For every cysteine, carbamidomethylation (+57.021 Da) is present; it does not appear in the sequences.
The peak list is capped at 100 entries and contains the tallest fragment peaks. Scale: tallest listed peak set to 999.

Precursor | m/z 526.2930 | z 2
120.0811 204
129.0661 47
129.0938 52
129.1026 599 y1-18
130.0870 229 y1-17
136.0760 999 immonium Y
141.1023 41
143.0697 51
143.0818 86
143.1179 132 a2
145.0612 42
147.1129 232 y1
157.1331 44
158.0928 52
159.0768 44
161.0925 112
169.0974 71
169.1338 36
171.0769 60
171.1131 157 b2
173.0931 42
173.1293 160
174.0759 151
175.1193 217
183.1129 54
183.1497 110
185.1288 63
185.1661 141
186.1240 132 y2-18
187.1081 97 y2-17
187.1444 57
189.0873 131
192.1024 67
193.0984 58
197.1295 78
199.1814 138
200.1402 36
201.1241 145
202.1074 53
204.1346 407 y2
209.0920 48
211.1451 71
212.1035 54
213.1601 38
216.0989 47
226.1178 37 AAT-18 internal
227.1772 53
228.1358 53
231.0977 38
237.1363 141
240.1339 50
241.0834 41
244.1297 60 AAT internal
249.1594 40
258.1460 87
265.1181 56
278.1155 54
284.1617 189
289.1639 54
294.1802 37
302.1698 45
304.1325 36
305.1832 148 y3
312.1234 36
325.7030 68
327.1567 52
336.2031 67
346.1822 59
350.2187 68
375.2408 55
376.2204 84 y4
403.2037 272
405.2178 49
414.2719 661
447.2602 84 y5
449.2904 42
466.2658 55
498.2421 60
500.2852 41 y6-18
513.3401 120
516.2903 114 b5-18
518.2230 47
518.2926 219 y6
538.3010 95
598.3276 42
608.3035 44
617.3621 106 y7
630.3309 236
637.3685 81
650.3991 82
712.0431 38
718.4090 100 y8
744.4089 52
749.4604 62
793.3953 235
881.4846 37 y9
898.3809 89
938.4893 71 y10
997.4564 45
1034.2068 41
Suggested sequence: LGYTVAAATGK
Reliability: high
Other candidates: none
Mods: none
Monoisotopic mass: 1050.5710 Da
Explained intensity: 38%
Bond coverage: 10 of 10
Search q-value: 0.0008
Observed mass: 1050.571 Da
Residues whose order the peaks leave open: none
Another precursor seems to contribute: TSIVHVPIGK (2+), giving b2 189.0873, b3 302.1698, y4 414.2719, y5 513.3401, b5 538.3010, b6 637.3685, y6 650.3991

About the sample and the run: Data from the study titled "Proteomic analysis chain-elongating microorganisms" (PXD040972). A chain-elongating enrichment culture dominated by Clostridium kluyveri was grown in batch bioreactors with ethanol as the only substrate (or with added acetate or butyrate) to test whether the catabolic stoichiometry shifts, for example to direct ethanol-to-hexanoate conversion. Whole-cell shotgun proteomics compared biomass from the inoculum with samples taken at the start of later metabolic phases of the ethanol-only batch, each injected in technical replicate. Protein digestion was performed with trypsin. Peptides were fragmented with HCD and the spectra were recorded on Q Exactive.